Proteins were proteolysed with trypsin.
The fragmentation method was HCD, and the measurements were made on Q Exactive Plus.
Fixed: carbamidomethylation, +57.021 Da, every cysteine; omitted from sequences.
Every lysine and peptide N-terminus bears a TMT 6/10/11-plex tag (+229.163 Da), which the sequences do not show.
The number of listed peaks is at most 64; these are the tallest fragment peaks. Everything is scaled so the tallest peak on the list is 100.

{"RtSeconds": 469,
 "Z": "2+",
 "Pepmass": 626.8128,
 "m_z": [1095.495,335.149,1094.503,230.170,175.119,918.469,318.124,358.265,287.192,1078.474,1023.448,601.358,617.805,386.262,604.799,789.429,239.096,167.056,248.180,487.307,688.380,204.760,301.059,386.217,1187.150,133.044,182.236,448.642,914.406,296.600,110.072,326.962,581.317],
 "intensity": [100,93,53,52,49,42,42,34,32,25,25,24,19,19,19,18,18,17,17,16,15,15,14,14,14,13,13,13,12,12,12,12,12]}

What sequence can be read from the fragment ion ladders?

Charge 2+ and m/z 626.8128 put the neutral mass of the precursor at 1251.611 Da.

The b series goes from the N-terminus, and its starting value is a proton (1.007):
b1 287.192: +286.185 = G with the terminal +229.16
b2 386.262: +99.070 = V
b3 487.307: +101.045 = T
b4 601.358: +114.051 = N
b5 688.380: +87.022 = S
b6 789.429: +101.049 = T
b7 918.469: +129.040 = E
What remains between the final b ion and the whole peptide (MH+, less water)? 316.14 = a mass that would fit C(+57.02) + R

Sequence with mass gaps: GVTNSTE<316.14>.

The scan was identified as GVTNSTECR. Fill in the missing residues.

316.14 = C(cam)R (calculated 316.132)
The whole peptide comes to 1251.608 Da, against 1251.611 measured.

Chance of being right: 99%
Assigned peaks:
mz,ion
133.044,C(cam) immonium
175.119,y1
230.170,cleaved tag
287.192,b1
318.124,y2-NH3
335.149,y2
358.265,a2
386.262,b2
487.307,b3
601.358,b4
617.805,p-H2O^2
688.380,b5
789.429,b6
918.469,b7